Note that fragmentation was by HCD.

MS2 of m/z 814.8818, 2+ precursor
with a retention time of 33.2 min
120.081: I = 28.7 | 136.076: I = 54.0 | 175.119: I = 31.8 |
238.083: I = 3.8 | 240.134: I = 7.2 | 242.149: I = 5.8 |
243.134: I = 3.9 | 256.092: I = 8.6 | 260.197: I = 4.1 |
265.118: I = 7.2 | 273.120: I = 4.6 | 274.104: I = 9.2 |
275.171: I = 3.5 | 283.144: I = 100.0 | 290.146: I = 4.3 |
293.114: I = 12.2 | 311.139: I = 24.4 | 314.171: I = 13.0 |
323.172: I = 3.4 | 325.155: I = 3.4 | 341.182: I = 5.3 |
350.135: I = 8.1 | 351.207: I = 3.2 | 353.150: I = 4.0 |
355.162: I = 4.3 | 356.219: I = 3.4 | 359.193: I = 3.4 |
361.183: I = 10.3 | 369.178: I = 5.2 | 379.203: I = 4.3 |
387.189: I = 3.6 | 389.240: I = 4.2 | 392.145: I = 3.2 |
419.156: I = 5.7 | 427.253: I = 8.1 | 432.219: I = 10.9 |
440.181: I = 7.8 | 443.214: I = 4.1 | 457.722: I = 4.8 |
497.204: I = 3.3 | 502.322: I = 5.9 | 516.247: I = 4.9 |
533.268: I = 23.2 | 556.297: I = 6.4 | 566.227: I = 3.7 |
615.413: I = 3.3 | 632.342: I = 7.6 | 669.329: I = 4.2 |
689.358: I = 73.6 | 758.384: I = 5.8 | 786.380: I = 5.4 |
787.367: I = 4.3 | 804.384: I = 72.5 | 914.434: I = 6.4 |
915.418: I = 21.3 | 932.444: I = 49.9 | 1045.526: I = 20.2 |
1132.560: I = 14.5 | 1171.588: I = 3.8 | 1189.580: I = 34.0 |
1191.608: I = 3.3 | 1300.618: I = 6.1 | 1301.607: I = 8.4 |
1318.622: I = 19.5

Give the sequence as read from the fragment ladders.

The precursor at m/z 814.8818, charge 2+, has a neutral mass of 1627.749 Da.

Series: y; read from: C-terminus; start: water plus a proton (19.018):
y1 175.119: +156.101 = R
y2 290.146: +115.027 = D
y3 361.183: +71.037 = A
y4 432.219: +71.036 = A
y5 533.268: +101.049 = T
y6 632.342: +99.074 = V
y7 689.358: +57.016 = G
y8 804.384: +115.026 = tentatively D
y9 932.444: +128.060 = Q
y10 1045.526: +113.082 = L/I
y11 1132.560: +87.034 = S
y12 1189.580: +57.020 = G
y13 1318.622: +129.042 = E
From the last y ion to the whole peptide (MH+): 310.13 = a gap that fits F + Y (order open)

The b series is read from the N-terminus and starts from a proton (1.007):
b2 311.139: +310.132 = a gap that fits F + Y (order open)
b3 440.181: +129.042 = E
b4 497.204: +57.023 = G

Sequence with mass gaps: [gap 310.132]EGSLQ[gap 115.026]GVTAADR. Leu and Ile weigh the same, so both are written L.

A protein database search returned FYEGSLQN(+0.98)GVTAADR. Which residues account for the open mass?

310.132: FY, 310.132 by calculation
115.026: N(+0.98), 115.027 by calculation
The peptide's calculated mass is 1627.748 Da.

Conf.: 99%
Fragment ions: 175.119 = y(1), 290.146 = y(2), 361.183 = y(3), 432.219 = y(4), 533.268 = y(5), 632.342 = y(6), 689.358 = y(7), 804.384 = y(8), 932.444 = y(9), 1045.526 = y(10), 1132.560 = y(11), 1189.580 = y(12), 1318.622 = y(13), 311.139 = b(2), 440.181 = b(3), 497.204 = b(4), 273.120 = y(2)-17, 516.247 = y(5)-17, 786.380 = y(8)-18, 914.434 = y(9)-18, 915.418 = y(9)-17, 457.722 = y(9)-18^2+, 1300.618 = y(13)-18, 1301.607 = y(13)-17, 566.227 = b(5)-18, 283.144 = a(2), 242.149 = int. LQ, 256.092 = int. EGS-18, 265.118 = int. YE-28, 274.104 = int. EGS, 293.114 = int. YE, 350.135 = int. YEG, 387.189 = int. EGSL, 120.081 = imm. F, 136.076 = imm. Y